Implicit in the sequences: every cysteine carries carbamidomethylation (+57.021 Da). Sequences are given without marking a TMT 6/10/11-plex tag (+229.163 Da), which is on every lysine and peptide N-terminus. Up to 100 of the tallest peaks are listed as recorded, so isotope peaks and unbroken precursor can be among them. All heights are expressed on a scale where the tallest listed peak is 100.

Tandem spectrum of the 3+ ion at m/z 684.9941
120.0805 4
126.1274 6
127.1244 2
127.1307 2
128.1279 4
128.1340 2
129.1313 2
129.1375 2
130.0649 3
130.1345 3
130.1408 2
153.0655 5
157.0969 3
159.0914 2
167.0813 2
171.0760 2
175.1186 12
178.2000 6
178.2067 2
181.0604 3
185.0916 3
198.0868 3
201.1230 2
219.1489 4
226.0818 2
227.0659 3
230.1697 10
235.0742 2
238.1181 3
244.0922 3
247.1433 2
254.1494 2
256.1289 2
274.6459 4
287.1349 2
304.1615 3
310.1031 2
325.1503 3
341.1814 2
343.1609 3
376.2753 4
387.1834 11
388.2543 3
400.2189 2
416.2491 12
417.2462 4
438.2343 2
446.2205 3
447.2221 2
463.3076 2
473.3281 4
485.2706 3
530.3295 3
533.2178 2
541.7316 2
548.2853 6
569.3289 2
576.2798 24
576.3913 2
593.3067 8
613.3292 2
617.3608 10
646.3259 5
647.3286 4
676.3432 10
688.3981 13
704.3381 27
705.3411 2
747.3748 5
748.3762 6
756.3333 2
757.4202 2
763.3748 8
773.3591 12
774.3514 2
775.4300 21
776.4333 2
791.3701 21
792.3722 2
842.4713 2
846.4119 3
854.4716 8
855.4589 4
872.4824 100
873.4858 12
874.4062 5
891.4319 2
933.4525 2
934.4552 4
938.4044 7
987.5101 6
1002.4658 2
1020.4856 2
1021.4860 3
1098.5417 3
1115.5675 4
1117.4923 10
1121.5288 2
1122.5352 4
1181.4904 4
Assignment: WCQSM[+15.9949]QDPSASLLER
Chance of being right: 0.99
Mods: oxidation on M5; Formula: C83[13C]4H138N23[15N]O29S2; Monoisotopic mass: 2051.9608 Da; Mass error: -0.1 ppm; Intensity explained: 75%; Cleavages seen: 14 of 14; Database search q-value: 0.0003; Neutral mass: 2051.960 Da; Order not shown by the fragments: none
Fragment assignments: 175.1186 (y1), 304.1615 (y2), 417.2462 (y3), 530.3295 (y4), 617.3608 (y5), 688.3981 (y6), 775.4300 (y7), 872.4824 (y8), 987.5101 (y9), 1115.5675 (y10), 416.2491 (b1), 576.2798 (b2), 704.3381 (b3), 791.3701 (b4), 938.4044 (b5), 1181.4904 (b7), 287.1349 (y2-NH3), 400.2189 (y3-NH3), 757.4202 (y7-H2O), 854.4716 (y8-H2O), 855.4589 (y8-NH3), 1098.5417 (y10-NH3), 773.3591 (b4-H2O), 874.4062 (b5-CH4SO), 1002.4658 (b6-CH4SO), 1117.4923 (b7-CH4SO), 388.2543 (a1), 548.2853 (a2), 676.3432 (a3), 763.3748 (a4), 157.0969 (int. PS-CO), 167.0813 (int. PS-H2O), 185.0916 (int. PS), 201.1230 (int. SL), 235.0742 (int. SM[+15.9949]), 238.1181 (int. PSA-H2O), 244.0922 (int. QD), 256.1289 (int. PSA), 343.1609 (int. PSAS), 569.3289 (int. PSASLL), 159.0914 (Imm-W), 230.1697 (cleaved tag), 126.1274 (reporter), 127.1244 (reporter), 127.1307 (reporter), 128.1279 (reporter), 128.1340 (reporter), 129.1313 (reporter), 129.1375 (reporter), 130.1345 (reporter), 130.1408 (reporter), 705.3411 (b3 M+1), 776.4333 (y7 M+1), 792.3722 (b4 M+1), 873.4858 (y8 M+1)

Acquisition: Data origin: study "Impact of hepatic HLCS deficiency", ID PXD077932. Sample origin: Mus musculus. Experimental condition: run type: fraction series; material: liver; genotype: Hlcs floxed; time: 24 h fasted; tmt mix: eGFP-injected control and iCre-injected Hlcs liver knockout; fraction: 14. The protein sample was treated with trypsin for digestion. Data were collected with HCD fragmentation on Orbitrap Fusion Lumos.